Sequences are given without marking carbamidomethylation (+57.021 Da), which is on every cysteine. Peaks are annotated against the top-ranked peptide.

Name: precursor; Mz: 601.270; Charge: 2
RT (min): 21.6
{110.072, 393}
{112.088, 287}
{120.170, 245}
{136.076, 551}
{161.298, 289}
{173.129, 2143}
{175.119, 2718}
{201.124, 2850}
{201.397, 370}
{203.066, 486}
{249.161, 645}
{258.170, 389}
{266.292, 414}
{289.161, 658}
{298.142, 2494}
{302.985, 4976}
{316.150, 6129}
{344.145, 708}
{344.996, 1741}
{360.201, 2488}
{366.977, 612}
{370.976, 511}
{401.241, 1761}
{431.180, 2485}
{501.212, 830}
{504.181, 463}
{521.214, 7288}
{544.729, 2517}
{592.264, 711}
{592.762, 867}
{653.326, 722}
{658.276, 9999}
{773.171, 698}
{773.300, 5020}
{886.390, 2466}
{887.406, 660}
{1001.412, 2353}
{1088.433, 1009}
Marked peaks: 175.12 -> y1, 521.21 -> y4, 658.28 -> y5, 773.30 -> y6, 886.39 -> y7, 1001.41 -> y8, 501.21 -> y8^2, 1088.43 -> y9, 544.73 -> y9^2, 201.12 -> b2, 316.15 -> b3, 298.14 -> b3-H2O, 173.13 -> a2, 592.26 -> parent-H2O^2, 592.76 -> parent-NH3^2, 203.07 -> int SD, 344.15 -> int DLD, 431.18 -> int SDLD, 110.07 -> imm H, 112.09 -> imm R-NH3
Proposed peptide: ISDLDHCAN[+0.9840]R
Probability correct: 99%
Competing matches: n/a
Mods: deamidation on N9
Elemental formula: C47H76N16O19S
Calculated monoisotopic mass: 1200.5193 Da
Matched intensity: 75%
Backbone bonds with an ion: 7 of 9
Source protein: Tryptophan 5-hydroxylase 1 (TPH1, P17752)
Organism: Homo sapiens
Measured neutral mass: 1200.525 Da
Order not fixed by the main ion series: C7-N9

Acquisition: This one is from Homo sapiens. The sample was digested using trypsin. Fragmentation used: HCD.